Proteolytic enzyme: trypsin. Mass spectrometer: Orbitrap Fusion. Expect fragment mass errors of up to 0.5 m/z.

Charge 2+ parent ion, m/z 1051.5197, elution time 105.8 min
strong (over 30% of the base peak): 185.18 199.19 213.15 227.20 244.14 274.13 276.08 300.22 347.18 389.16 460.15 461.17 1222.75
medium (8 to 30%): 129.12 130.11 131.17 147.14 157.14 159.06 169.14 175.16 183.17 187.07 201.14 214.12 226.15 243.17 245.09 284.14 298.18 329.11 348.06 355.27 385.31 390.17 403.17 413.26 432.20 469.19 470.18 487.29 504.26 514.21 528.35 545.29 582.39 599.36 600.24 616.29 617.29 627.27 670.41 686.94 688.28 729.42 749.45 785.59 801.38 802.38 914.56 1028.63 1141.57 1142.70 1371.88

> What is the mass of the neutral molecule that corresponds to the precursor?
With 1.00728 as the proton mass, (m/z − 1.00728) × 2 = 2101.025 Da.

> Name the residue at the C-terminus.
Lysine, K.

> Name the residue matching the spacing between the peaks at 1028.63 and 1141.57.
The spacing comes out at 112.94. That corresponds to leucine or isoleucine (L/I), residue mass 113.08.

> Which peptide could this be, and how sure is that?
IC[+57.0215]DAISDSVLDALLEQDPK
Chance of being right: 0.99

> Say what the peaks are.
129.12 y1-H2O, 147.14 y1, 226.15 y2-H2O, 244.14 y2, 274.13 b2, 389.16 b3, 390.17 b3 isotope, 432.20 a4, 460.15 b4, 469.19 y4-H2O, 487.29 y4, 545.29 a5, 599.36 y5-NH3, 616.29 y5, 729.42 y6, 1028.63 y9, 1141.57 y10

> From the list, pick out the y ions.
y1, y2, y4, y5, y6, y9 and y10.

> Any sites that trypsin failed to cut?
Missed cleavages: none.

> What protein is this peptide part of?
S-adenosylmethionine synthase (metK, A0QWT3), residues 20 to 38.